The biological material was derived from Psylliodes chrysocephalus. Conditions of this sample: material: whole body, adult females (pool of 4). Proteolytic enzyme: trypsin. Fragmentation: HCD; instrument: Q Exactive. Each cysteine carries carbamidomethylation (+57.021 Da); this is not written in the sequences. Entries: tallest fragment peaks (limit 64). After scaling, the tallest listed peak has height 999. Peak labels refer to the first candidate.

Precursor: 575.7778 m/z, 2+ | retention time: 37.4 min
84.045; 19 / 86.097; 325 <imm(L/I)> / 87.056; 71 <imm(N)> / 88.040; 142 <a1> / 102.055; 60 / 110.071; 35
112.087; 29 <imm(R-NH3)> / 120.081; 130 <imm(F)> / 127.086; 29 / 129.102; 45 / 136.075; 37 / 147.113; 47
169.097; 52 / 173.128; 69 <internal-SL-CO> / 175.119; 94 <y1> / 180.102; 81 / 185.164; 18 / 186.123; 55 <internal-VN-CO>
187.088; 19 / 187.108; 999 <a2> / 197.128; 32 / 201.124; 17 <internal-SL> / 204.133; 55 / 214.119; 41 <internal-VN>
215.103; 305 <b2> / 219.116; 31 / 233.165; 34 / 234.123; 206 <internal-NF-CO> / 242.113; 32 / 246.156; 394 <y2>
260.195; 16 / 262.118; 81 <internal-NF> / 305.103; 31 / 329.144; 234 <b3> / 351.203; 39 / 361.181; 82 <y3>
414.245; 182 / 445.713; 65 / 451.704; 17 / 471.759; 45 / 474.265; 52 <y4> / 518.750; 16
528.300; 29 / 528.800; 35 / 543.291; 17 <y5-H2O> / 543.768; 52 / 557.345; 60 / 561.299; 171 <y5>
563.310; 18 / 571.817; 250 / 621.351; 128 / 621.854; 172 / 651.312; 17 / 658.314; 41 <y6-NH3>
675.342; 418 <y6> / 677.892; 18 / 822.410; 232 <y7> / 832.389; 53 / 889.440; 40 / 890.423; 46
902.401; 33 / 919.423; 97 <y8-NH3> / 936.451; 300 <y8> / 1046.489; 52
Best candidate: DVNFNSLDAR (confidence 0.99)
Formula: C48H75N15O18; Precursor error: -0.4 ppm; Matched intensity: 69%; Cleavages seen: 8 of 9; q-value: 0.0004; Source protein: Uncharacterized protein (PSYICH_LOCUS2143, A0A9P0CI49); Protein's organism: Psylliodes chrysocephalus; Neutral mass: 1149.541 Da; Residues whose order the peaks leave open: D1-V2